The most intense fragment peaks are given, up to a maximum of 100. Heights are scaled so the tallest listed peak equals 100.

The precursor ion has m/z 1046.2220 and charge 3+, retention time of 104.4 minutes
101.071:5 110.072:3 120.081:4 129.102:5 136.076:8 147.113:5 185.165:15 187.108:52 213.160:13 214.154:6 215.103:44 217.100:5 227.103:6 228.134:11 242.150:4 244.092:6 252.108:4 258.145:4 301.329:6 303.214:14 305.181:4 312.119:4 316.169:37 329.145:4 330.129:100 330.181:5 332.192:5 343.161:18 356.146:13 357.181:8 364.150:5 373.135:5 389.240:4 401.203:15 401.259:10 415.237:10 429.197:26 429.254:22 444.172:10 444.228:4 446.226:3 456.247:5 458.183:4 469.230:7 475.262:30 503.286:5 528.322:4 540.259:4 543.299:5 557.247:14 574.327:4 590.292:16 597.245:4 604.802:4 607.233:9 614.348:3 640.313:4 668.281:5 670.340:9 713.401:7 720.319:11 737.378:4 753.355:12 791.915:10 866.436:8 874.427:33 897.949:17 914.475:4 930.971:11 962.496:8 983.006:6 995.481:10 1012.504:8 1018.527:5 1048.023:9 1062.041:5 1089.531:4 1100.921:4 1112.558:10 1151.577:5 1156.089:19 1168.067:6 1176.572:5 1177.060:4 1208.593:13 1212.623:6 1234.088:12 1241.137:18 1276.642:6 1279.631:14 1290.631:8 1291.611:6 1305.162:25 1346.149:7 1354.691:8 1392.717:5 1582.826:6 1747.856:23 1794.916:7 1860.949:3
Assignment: VICLVGAGISTSAGIPDFRSPSTGLYANLEK (prob. 0.90)
Mods: none
Formula: C139H226N36O44S
Theoretical neutral mass: 3135.6274 Da
Precursor mass error: +5.3 ppm
Share of listed intensity explained: 33%
Cleavages seen: 20 of 30
Protein: NAD-dependent protein deacetylase sirtuin-2 (Sirt2, Q8VDQ8)
Protein positions: 79-109
Protein's organism: Mus musculus
Order not fixed by the main ion series: V1-I2, G14-I15, P16-D17, F18-R19, S20-L25, L29-E30
Fragment annotation:
- 316.169: b3
- 1305.162: y26++
- 429.254: b4
- 1156.089: y22++
- 343.161: internal PSTG
- 1241.137: y24++
- 897.949: y16++
- 185.165: a2
- 1279.631: y12
- 213.160: b2
- 228.134: internal VGA
- 401.259: a4
- 1112.558: y21++
- 791.915: y14++
- 136.076: imm Y
- 1354.691: y27++
- 1794.916: y16
- 713.401: b8
- 1276.642: y25++
- 983.006: y18++
- 1212.623: y23++
- 1582.826: y14
- 1062.041: y20++
- 147.113: y1
- 129.102: y1-H2O
- 503.286: y4
- 456.247: internal PSTGL
- 1018.527: y19++
- 528.322: b5
- 258.145: y2-H2O
- 574.327: y5
- 242.150: internal AGI
- 389.240: y3
- 737.378: y6
- 120.081: imm F

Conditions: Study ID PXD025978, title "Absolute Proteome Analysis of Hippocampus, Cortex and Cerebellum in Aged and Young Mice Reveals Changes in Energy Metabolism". organism=Mus musculus. Experimental condition: strain: C57BL/10J; extract: SDS lysate, MED FASP LysC and trypsin digest. Proteins were cut into peptides with trypsin. Precursors were fragmented using HCD; instrument: Q Exactive HF.